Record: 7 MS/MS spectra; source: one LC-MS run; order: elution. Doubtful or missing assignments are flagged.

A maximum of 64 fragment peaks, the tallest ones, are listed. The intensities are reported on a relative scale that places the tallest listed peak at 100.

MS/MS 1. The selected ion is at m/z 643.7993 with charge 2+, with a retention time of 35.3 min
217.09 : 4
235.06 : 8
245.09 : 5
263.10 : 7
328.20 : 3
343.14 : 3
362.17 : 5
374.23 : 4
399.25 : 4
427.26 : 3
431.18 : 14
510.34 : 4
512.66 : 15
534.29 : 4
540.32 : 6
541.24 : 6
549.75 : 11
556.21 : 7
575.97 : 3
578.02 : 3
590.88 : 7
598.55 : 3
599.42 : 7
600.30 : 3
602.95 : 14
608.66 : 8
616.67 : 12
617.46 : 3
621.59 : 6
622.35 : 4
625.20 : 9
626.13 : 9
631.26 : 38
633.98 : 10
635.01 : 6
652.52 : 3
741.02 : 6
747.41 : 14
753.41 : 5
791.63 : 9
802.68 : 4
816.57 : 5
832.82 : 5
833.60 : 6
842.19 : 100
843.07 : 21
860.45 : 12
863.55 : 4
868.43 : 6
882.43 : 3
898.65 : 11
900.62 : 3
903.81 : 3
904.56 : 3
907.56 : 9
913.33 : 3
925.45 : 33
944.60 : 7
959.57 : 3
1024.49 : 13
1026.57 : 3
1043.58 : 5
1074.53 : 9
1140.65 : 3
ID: DFVGDTDYINK (99%)
Source protein: Large ribosomal subunit protein uL1 (rplA, Q06797); Precursor neutral mass: 1285.584 Da; Order not fixed by the main ion series: D1-F2, T6-Y8
Peaks accounted for: 235.06 a2, 245.09 b2-H2O, 263.10 b2, 362.17 b3, 374.23 y3, 512.66 y9²⁺, 534.29 b5, 753.41 y6, 868.43 y7, 907.56 y8-H2O, 913.33 b8, 925.45 y8, 1024.49 y9, 1026.57 b9, 1140.65 b10

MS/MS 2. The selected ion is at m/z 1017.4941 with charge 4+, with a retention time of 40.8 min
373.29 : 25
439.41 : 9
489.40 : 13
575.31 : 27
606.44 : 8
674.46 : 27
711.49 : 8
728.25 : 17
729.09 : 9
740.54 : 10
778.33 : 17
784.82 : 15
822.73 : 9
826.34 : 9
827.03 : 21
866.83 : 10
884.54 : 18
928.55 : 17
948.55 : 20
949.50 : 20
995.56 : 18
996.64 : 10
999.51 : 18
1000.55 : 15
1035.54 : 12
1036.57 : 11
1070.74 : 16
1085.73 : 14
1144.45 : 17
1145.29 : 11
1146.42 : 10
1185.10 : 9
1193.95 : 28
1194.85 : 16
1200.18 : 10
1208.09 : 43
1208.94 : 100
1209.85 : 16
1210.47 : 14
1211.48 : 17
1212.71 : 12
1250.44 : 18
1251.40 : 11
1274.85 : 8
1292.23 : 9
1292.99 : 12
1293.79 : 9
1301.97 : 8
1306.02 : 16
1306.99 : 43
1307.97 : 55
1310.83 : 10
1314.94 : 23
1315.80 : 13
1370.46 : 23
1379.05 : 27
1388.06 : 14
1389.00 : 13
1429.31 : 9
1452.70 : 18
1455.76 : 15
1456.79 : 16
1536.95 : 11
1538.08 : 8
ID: SLLRNPNTVSEVQELSESRFQ[Deamidated]PVYEQSGLSHDYEK (45%); SLLRNPNTVSEVQ[Deamidated]ELSESRFQPVYEQSGLSHDYEK (20%); SLLRNPNTVSEVQELSESRFQPVYEQ[Deamidated]SGLSHDYEK (5%); SLLRNPNTVSEVQELSESR[Deamidated]FQPVYEQSGLSHDYEK (5%)
These differ only in where the modification sits.
Precursor neutral mass: 4065.947 Da
Peaks accounted for, assuming the first: 439.41 y3, 606.44 b11²⁺, 778.33 y6, 826.34 y14²⁺, 884.54 b16²⁺, 948.55 y8, 995.56 b9, 996.64 b9 13C, 1035.54 y9, 1070.74 b19²⁺, 1144.45 b20²⁺, 1208.94 b21²⁺, 1210.47 b32³⁺, 1211.48 b11, 1250.44 y21²⁺, 1306.99 b23²⁺, 1307.97 b34³⁺, 1310.83 b12, 1379.05 y23²⁺ or b24-H2O²⁺, 1388.06 b24²⁺, 1452.70 b25²⁺, 1455.76 y12, 1456.79 y12 13C, 1536.95 y26²⁺

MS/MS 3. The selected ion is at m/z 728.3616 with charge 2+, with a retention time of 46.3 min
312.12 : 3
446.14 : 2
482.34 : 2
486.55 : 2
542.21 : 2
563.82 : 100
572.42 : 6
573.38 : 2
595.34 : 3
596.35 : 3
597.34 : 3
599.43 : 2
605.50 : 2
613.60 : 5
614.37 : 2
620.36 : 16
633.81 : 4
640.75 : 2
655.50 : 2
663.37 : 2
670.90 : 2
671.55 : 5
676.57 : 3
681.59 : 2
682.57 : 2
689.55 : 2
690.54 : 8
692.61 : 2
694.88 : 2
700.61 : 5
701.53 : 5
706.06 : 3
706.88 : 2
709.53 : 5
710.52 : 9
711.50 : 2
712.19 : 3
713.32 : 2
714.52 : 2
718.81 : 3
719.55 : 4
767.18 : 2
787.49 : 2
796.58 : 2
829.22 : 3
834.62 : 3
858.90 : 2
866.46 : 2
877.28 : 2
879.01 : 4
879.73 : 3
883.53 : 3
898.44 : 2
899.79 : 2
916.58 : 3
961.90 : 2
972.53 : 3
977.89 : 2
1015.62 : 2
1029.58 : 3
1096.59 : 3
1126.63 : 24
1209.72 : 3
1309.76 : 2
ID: DTLPGPWN[Deamidated]QIGEK (50%); DTLPGPWNQ[Deamidated]IGEK (50%)
These differ only in where the modification sits.
Source protein: Small ribosomal subunit protein bS1 homolog (ypfD, P38494); Precursor neutral mass: 1454.709 Da
Peaks accounted for, assuming the first: 312.12 b3-H2O, 563.82 y10²⁺, 620.36 y11²⁺, 719.55 precursor-H2O²⁺, 972.53 y8, 1029.58 y9, 1126.63 y10

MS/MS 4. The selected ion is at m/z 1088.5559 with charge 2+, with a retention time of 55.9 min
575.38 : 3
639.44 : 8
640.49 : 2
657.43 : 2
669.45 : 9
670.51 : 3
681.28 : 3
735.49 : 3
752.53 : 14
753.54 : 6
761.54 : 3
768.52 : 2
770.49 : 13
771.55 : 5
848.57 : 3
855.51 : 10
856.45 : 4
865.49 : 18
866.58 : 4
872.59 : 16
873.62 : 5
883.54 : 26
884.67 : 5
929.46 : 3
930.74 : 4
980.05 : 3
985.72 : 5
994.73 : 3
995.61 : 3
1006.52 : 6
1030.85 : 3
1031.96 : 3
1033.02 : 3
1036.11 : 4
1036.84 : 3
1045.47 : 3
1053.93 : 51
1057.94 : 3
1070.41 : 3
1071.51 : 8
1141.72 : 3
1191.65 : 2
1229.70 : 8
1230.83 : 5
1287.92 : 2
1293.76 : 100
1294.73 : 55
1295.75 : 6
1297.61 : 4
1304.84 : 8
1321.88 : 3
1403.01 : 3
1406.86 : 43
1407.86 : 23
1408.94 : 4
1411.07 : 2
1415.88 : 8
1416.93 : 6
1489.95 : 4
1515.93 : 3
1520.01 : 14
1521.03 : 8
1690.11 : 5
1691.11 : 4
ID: TADQAGLIIPVEISVYEDRS (90%)
Source protein: Large ribosomal subunit protein uL11 (rplK, Q06796); Precursor neutral mass: 2175.097 Da; Order not fixed by the main ion series: T1-A5, G6-L7, P10-I13, Y16-S20
Peaks accounted for: 639.44 b7-H2O, 657.43 b7, 669.45 y5, 670.51 y5 13C, 752.53 b8-H2O, 768.52 y6, 770.49 b8, 771.55 b8 13C, 855.51 y7, 856.45 y7 13C, 865.49 b9-H2O, 883.54 b9, 884.67 b9 13C, 1191.65 b12-NH3, 1293.76 y11, 1294.73 y11 13C, 1304.84 b13-NH3, 1321.88 b13, 1406.86 y12, 1407.86 y12 13C, 1489.95 b15-H2O, 1520.01 y13, 1521.03 y13 13C, 1690.11 y15, 1691.11 y15 13C

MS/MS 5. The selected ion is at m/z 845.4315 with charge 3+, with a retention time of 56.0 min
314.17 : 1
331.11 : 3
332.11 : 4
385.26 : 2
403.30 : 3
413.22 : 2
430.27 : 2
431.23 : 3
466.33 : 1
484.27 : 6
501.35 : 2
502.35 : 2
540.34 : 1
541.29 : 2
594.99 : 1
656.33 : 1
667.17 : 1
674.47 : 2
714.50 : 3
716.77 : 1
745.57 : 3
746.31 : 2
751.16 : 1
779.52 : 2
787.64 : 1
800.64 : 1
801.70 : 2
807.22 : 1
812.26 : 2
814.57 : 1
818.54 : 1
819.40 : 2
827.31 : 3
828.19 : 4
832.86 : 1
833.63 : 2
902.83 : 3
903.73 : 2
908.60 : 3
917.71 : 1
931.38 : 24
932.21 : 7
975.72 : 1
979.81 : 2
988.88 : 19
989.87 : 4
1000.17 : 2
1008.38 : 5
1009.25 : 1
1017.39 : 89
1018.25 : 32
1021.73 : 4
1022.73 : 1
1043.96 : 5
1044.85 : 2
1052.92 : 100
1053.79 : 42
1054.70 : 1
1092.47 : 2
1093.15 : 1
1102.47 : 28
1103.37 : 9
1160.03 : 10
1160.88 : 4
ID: TNDVAGDGTTTATVLAQ[Deamidated]AMIREGLK (65%); TN[Deamidated]DVAGDGTTTATVLAQAMIREGLK (5%)
These differ only in where the modification sits.
Precursor neutral mass: 2533.273 Da
Peaks accounted for, assuming the first: 331.11 b3, 484.27 b5-NH3, 931.38 y18²⁺, 988.88 y19²⁺, 1017.39 y20²⁺, 1052.92 y21²⁺, 1102.47 y22²⁺, 1160.03 y23²⁺

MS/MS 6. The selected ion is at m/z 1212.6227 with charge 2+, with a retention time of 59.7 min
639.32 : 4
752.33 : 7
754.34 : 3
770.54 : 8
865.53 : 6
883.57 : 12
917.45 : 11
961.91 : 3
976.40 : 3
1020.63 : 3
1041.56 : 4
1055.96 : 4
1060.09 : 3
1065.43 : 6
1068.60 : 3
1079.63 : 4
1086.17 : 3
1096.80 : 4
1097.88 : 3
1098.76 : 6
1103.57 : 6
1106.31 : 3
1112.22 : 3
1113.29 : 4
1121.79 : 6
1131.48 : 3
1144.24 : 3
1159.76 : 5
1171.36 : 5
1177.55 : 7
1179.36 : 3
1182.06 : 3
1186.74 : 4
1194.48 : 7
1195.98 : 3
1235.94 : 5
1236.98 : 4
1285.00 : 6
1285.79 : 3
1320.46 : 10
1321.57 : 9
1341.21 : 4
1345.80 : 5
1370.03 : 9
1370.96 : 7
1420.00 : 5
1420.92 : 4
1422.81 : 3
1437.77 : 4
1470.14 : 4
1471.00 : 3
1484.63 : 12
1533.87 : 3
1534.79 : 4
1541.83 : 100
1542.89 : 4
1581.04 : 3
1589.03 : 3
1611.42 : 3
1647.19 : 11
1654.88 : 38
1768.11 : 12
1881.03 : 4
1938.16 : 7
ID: TADQAGLIIPVEISVYEDRSFT (90%)
Source protein: Large ribosomal subunit protein uL11 (rplK, Q06796); Precursor neutral mass: 2423.231 Da; Order not fixed by the main ion series: T1-A5, P10-V11, E12-I13, S14-V15, E17-T22
Peaks accounted for: 639.32 b7-H2O, 754.34 y6, 770.54 b8, 865.53 b9-H2O, 883.57 b9, 917.45 y7, 1079.63 b11, 1103.57 y9, 1345.80 y11, 1541.83 y13, 1542.89 y13 13C, 1654.88 y14, 1768.11 y15, 1881.03 y16, 1938.16 y17

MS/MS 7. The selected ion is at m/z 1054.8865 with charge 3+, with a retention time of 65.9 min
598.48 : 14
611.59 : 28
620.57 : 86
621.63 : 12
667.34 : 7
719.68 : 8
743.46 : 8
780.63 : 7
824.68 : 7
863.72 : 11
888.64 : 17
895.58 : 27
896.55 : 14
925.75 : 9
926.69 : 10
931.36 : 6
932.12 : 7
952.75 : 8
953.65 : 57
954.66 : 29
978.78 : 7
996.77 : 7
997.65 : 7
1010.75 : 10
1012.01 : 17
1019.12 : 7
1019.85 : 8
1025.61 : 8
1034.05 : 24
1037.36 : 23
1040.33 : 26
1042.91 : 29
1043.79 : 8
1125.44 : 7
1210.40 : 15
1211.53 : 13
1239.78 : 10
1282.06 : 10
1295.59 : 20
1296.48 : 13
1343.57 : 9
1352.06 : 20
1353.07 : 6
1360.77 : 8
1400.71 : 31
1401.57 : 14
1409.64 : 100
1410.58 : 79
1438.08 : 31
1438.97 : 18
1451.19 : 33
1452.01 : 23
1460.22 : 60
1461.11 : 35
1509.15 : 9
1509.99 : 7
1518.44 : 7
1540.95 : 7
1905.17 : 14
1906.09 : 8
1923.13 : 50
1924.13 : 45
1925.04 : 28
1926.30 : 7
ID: EQIEQAVRQ[Deamidated]ILEAIGEDPNREGLLDTPK (30%); EQIEQAVRQILEAIGEDPNREGLLDTPK selected as M+1 (20%); EQ[Deamidated]IEQAVRQILEAIGEDPNREGLLDTPK (20%); EQIEQ[Deamidated]AVRQILEAIGEDPNREGLLDTPK (15%)
Source protein: GTP cyclohydrolase 1 (folE, P19465); Precursor neutral mass: 3161.638 Da
Peaks accounted for, assuming the first: 620.57 y11²⁺, 743.46 y7, 780.63 b7-H2O, 888.64 y24³⁺, 926.69 a8, 953.65 b17-H2O²⁺, 1010.75 y9-H2O, 1012.01 y27³⁺, 1239.78 y11, 1295.59 b23²⁺, 1343.57 b24-H2O²⁺, 1400.71 b25-H2O²⁺, 1409.64 b25²⁺, 1460.22 b26²⁺, 1540.95 y14

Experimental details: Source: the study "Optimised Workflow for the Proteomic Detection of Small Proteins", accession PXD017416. organism=Bacillus subtilis subsp. subtilis str. 168. Conditions of this sample: strain: 168 trp+; material: cells (intracellular proteins); extract: Lys-C digest; method: LTQ Orbitrap Elite, CID. The method of fragmentation was CID. Fragment tolerance: 0.5 m/z.